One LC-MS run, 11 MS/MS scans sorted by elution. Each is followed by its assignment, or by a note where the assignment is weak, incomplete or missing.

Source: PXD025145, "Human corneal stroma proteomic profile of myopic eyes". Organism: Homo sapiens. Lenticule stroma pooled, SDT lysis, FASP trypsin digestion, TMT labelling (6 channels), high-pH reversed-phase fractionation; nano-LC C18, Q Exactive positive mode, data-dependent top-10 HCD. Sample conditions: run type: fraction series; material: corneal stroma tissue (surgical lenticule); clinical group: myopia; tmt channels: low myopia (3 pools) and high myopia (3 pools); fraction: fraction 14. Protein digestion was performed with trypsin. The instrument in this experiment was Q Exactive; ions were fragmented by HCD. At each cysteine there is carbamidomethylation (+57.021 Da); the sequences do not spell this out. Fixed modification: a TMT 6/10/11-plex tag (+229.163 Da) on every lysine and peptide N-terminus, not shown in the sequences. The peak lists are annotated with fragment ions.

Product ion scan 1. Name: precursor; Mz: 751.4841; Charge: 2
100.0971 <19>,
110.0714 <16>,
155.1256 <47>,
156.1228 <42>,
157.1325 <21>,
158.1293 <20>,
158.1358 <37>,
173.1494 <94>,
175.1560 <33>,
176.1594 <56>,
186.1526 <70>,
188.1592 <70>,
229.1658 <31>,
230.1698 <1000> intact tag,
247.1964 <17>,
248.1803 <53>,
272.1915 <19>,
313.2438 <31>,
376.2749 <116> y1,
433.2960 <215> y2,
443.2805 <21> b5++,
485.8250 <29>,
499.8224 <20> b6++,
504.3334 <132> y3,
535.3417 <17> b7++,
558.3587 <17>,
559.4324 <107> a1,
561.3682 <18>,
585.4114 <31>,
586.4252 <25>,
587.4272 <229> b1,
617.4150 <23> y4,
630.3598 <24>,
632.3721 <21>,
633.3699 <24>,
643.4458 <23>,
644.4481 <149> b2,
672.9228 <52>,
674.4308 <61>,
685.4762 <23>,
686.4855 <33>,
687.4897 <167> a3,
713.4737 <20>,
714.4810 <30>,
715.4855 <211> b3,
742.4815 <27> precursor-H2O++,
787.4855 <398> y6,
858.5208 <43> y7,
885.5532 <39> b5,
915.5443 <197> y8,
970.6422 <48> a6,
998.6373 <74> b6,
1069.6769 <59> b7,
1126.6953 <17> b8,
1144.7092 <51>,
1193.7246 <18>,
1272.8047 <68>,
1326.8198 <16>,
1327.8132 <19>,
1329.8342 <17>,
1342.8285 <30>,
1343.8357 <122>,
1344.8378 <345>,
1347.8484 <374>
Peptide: KGAP[+15.9949]GLAGK
Certainty: 0.75

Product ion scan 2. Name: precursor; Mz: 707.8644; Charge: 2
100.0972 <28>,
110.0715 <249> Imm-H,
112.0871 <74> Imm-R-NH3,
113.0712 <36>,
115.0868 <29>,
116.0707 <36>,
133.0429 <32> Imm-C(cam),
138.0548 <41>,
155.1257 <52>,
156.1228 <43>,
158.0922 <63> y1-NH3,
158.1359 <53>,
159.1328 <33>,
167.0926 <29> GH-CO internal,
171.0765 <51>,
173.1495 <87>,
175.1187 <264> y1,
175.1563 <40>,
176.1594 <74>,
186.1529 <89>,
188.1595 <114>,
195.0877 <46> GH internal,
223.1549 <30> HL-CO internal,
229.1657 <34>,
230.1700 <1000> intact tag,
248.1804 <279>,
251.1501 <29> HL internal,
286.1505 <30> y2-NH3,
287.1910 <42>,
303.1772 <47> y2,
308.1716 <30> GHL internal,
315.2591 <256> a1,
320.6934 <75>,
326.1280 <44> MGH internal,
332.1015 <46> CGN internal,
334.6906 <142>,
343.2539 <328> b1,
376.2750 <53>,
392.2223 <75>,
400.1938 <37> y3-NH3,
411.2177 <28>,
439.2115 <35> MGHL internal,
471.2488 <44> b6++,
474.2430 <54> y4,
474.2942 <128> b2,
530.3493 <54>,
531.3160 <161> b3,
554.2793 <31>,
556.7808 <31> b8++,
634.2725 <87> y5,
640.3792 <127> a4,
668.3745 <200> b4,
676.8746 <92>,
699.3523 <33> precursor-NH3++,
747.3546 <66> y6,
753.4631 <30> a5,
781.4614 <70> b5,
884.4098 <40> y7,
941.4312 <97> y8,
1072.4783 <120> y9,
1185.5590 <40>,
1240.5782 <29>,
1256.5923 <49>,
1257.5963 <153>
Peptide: LMGHLCGNQR
Certainty: 0.99

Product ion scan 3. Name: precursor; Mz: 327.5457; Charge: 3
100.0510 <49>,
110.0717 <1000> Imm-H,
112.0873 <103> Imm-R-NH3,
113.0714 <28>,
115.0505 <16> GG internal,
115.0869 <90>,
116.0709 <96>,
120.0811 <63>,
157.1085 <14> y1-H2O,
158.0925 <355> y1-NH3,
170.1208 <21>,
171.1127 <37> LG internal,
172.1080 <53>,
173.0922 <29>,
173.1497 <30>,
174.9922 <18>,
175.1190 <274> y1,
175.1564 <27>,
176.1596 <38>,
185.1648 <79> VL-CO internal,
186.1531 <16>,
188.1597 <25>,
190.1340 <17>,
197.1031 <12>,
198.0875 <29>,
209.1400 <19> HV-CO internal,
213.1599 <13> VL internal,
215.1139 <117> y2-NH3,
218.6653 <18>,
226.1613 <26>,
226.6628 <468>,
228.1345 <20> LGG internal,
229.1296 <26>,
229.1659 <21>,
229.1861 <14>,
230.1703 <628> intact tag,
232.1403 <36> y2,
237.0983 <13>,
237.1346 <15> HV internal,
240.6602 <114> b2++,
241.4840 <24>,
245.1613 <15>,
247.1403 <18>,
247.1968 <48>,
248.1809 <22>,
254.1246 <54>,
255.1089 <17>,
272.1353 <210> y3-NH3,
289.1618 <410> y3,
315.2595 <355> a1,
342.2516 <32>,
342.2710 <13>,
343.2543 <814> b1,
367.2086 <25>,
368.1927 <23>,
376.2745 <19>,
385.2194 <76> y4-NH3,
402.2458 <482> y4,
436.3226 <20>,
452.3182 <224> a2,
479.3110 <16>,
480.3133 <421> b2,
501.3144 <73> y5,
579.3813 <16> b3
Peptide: IHVLGGR
Certainty: 0.50
Competing matches: LHVLGGR - 0.50
The I/L forms fit the peaks equally well.

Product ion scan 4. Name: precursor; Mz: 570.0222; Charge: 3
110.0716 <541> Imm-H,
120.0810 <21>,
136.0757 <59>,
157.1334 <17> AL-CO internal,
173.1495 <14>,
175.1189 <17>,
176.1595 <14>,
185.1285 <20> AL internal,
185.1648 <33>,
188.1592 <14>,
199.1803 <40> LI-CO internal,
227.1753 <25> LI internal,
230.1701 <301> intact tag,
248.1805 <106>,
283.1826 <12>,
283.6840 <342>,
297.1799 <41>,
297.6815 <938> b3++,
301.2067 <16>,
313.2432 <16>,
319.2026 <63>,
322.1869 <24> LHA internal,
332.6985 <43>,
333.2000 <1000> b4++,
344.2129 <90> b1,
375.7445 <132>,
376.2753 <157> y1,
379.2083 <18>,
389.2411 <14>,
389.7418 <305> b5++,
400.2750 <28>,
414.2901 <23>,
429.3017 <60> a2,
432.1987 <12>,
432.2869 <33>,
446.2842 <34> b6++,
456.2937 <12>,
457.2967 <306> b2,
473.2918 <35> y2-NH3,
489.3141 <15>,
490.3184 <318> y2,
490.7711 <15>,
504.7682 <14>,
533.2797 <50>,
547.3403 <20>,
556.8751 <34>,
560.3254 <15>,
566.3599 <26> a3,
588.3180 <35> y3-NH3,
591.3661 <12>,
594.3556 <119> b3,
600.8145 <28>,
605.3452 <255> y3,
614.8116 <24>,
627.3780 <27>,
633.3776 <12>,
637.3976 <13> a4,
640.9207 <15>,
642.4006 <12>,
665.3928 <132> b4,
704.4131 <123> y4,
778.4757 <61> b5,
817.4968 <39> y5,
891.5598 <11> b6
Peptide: NLHALILVN[+0.9840]NK
Certainty: 0.98

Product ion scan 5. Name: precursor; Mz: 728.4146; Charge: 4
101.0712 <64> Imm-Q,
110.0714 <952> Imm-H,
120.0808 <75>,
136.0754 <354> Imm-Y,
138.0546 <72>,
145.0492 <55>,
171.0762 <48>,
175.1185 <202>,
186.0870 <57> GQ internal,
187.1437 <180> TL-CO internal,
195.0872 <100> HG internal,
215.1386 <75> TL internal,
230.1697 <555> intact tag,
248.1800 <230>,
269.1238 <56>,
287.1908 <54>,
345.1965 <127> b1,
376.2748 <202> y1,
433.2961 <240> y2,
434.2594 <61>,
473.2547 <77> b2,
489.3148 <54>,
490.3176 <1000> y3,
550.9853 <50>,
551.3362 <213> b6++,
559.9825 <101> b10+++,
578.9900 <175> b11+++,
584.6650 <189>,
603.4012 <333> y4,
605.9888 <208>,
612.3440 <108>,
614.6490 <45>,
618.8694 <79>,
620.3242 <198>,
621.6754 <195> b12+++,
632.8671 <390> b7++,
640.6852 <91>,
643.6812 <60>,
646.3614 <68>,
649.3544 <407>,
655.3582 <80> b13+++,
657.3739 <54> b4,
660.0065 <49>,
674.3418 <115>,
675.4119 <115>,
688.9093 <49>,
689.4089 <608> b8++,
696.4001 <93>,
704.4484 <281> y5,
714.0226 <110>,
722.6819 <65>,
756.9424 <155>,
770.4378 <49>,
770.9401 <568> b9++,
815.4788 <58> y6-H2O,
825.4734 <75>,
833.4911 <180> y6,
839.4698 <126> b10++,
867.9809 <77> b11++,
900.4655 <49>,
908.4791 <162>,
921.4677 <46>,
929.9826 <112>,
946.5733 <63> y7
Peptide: DQLASKYLYHGQTLETLGGK at M+1
Certainty: 0.99

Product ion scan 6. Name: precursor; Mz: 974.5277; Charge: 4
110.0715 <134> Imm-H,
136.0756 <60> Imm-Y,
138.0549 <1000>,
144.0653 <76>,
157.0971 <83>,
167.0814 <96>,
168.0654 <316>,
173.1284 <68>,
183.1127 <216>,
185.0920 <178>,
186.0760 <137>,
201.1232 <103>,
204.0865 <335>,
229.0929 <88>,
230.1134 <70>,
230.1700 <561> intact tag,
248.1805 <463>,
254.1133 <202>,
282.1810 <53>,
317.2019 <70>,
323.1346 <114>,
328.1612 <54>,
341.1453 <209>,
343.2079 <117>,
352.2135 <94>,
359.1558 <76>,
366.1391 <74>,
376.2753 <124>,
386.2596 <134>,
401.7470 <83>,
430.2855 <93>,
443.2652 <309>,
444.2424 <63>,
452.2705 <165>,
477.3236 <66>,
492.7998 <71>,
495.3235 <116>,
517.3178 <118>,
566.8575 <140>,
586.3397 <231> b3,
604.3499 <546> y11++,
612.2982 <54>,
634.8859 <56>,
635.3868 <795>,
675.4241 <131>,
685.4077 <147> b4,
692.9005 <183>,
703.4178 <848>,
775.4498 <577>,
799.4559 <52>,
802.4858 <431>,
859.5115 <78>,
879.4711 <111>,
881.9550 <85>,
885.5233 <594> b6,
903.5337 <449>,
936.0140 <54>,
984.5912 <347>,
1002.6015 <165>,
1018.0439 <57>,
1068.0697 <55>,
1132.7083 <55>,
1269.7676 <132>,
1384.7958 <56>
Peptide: LQDVTVLSLSCLYAGVSVATCM[+15.9949]AILHVGSAQQVR at M+3
Certainty: 0.30
Competing matches: LSSSVSAM[+15.9949]RVLNTGSDVEEAVADALLLGDIRTK at M+3 - 0.25
The fragments do not clearly separate these candidates.

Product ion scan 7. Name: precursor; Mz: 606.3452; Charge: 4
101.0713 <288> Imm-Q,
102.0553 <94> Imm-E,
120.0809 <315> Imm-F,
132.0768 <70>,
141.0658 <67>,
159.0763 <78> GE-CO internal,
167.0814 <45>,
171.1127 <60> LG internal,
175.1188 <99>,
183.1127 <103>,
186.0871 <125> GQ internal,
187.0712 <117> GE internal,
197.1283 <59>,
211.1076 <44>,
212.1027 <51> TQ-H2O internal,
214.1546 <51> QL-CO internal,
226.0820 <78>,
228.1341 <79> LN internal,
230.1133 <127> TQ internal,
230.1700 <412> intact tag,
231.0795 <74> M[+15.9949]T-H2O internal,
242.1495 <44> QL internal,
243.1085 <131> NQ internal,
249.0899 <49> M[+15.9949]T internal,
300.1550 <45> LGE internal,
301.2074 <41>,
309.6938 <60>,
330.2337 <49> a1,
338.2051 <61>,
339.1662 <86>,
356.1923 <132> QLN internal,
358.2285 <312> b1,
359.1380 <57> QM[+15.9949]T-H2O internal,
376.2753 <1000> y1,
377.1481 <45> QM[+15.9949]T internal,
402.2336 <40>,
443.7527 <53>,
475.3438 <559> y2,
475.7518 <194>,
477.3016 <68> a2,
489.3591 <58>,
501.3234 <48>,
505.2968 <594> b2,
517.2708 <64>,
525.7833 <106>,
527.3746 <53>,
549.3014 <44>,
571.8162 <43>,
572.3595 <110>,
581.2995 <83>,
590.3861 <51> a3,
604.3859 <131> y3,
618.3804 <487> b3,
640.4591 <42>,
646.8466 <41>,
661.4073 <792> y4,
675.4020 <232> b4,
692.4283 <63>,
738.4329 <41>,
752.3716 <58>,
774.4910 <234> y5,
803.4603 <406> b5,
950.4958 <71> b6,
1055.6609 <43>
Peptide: QFLGQM[+15.9949]TQLNQLLGEVK at M+1
Certainty: 0.98

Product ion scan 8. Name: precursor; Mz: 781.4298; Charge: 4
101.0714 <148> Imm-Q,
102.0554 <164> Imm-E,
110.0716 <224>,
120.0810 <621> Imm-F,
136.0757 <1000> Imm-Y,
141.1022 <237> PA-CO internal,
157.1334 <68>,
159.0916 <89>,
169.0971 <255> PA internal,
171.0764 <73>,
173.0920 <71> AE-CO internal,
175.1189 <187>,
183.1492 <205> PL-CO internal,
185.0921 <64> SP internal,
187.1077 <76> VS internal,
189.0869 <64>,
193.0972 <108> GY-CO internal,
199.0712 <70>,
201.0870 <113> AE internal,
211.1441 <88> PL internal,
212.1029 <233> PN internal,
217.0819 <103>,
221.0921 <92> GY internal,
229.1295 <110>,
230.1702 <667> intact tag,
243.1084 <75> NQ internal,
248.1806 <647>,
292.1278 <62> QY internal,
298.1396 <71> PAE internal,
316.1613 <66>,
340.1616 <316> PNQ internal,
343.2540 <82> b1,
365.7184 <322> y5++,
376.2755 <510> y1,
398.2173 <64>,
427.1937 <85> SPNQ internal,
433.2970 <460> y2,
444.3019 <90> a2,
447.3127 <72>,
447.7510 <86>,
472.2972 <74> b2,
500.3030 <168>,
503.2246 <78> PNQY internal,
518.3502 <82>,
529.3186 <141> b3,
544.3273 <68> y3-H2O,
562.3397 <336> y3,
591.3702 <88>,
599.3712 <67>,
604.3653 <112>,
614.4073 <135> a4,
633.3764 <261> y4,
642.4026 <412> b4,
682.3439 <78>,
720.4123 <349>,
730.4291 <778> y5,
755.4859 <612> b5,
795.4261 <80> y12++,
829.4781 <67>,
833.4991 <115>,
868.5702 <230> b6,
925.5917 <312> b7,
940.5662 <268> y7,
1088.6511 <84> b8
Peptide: LEGLLLGYGSNVSPNQYFPLPAEGK at M+1
Certainty: 0.95

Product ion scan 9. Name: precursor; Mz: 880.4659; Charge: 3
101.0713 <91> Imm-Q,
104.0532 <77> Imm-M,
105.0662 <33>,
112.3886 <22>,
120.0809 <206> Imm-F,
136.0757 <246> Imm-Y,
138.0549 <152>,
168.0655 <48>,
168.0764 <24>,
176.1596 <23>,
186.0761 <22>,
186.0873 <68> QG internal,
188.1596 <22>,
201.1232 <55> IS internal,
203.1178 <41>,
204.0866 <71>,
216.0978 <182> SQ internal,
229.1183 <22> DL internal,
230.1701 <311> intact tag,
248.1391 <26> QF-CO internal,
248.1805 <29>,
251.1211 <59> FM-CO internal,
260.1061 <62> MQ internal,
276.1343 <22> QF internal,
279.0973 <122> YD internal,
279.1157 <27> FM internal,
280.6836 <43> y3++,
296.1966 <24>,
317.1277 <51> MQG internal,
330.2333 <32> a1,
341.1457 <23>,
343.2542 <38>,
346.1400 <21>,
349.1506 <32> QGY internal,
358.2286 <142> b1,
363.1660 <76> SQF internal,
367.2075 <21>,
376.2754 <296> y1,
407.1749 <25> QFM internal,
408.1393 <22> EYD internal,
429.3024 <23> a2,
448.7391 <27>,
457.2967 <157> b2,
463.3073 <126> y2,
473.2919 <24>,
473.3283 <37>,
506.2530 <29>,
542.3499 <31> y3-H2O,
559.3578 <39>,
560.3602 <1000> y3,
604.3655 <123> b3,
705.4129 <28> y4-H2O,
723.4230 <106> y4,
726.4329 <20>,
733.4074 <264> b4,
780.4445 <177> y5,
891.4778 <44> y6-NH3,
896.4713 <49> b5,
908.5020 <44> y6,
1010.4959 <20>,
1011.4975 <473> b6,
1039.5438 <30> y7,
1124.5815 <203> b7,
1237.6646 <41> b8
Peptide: QVFEYDLISQFMQGYPSK at M+1
Certainty: 0.90

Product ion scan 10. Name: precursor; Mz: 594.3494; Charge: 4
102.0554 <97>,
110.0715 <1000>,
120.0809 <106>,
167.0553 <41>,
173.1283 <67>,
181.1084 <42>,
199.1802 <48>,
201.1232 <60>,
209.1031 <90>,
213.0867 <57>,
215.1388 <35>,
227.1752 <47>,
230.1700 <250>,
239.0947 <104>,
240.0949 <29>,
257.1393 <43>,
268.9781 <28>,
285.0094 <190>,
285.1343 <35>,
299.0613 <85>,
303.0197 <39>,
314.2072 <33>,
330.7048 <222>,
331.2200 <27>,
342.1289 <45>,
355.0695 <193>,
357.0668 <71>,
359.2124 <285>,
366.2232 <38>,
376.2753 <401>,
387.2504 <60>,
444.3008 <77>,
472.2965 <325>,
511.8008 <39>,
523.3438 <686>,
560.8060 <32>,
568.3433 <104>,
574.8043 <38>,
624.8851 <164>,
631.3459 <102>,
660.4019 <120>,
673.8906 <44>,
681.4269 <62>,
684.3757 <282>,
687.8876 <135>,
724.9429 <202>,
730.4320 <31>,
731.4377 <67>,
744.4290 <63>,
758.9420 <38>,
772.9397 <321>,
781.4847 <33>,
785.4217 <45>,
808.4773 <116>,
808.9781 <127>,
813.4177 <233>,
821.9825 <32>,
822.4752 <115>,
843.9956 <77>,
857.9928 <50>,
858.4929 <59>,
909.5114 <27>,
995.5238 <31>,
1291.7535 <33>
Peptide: unassigned

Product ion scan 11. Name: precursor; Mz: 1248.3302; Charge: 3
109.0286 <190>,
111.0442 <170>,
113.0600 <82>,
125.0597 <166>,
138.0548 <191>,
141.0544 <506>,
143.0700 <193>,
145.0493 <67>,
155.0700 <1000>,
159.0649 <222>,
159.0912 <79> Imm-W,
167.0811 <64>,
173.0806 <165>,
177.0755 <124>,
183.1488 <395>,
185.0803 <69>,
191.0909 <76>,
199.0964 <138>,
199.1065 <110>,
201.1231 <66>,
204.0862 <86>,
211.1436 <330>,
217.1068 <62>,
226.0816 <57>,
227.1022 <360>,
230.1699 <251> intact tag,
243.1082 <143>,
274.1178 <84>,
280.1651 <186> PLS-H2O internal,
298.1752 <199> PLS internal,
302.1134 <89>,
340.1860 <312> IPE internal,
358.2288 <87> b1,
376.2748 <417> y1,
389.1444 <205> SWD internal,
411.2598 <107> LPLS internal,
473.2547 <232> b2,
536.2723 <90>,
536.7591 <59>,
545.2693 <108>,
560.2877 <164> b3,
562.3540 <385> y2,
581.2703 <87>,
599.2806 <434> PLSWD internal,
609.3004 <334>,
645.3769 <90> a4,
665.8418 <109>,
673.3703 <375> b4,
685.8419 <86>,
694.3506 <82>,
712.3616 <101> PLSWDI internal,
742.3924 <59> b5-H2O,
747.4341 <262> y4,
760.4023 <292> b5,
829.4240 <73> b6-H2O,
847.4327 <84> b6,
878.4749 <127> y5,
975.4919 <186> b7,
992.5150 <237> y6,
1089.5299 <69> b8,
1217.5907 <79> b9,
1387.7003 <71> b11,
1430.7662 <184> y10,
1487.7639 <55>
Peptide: QDSLSSQNQLGVLPLSWDIPELVNMGQWK at M+2
Certainty: 0.99